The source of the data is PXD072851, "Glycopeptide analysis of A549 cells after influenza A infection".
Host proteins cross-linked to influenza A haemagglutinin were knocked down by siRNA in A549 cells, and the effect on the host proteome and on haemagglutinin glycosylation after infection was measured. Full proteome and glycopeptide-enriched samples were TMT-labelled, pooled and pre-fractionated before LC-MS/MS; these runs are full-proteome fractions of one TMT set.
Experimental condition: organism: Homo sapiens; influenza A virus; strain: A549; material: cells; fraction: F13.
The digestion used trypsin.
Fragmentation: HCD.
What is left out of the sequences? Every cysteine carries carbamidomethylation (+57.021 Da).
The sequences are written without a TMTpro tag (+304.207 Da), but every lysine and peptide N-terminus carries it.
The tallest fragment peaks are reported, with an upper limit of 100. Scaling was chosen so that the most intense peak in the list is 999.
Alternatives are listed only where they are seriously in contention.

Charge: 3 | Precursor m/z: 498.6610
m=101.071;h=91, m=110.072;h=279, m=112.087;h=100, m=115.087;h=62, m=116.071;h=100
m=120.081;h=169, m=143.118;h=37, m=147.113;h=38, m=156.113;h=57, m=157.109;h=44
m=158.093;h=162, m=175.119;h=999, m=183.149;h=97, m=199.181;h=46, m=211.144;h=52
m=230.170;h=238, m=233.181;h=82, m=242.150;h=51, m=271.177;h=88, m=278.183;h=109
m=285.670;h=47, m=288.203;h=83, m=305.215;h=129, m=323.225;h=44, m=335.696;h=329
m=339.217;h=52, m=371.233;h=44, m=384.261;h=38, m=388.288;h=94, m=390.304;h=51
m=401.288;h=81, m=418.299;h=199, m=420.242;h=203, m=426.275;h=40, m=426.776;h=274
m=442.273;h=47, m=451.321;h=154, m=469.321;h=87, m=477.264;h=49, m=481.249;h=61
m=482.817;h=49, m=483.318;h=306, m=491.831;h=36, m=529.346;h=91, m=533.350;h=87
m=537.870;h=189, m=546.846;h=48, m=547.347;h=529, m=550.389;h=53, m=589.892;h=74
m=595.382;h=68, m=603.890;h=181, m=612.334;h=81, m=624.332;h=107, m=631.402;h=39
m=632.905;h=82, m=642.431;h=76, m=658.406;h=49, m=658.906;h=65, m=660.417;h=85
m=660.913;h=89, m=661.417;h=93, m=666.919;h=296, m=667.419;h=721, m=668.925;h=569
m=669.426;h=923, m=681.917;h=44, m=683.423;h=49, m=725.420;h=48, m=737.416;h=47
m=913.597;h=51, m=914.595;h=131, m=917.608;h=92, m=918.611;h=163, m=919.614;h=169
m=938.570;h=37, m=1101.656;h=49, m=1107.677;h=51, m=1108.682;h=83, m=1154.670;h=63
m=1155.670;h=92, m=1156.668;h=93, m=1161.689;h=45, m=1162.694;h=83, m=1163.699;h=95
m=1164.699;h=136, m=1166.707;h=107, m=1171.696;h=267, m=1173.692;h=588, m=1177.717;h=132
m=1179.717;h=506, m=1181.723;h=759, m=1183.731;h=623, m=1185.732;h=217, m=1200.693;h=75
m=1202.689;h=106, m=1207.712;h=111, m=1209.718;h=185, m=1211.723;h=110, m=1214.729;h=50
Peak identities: 101.07 -> immonium Q, 112.09 -> immonium R-NH3, 157.11 -> y1-H2O, 158.09 -> y1-NH3, 175.12 -> y1, 271.18 -> y2-NH3, 288.20 -> y2, 305.22 -> intact tag, 384.26 -> y3-NH3, 401.29 -> y3, 420.24 -> b1, 426.78 -> b2^2, 483.32 -> b3^2, 529.35 -> y4, 537.87 -> y6^2, 547.35 -> b4^2, 595.38 -> b5-NH3^2, 603.89 -> b5^2, 642.43 -> y5
What it could be:
1. DKIQLLR	99%
PTMs: only the fixed ones; Molecular formula: C55[13C]14H122N14[15N]4O17; Matched intensity: 24%; Cleavages seen: 6 of 6; Source protein: ATP synthase mitochondrial F1 complex assembly factor 1 (ATPAF1, Q5TC12); Taxon: Homo sapiens; Neutral mass: 1492.961 Da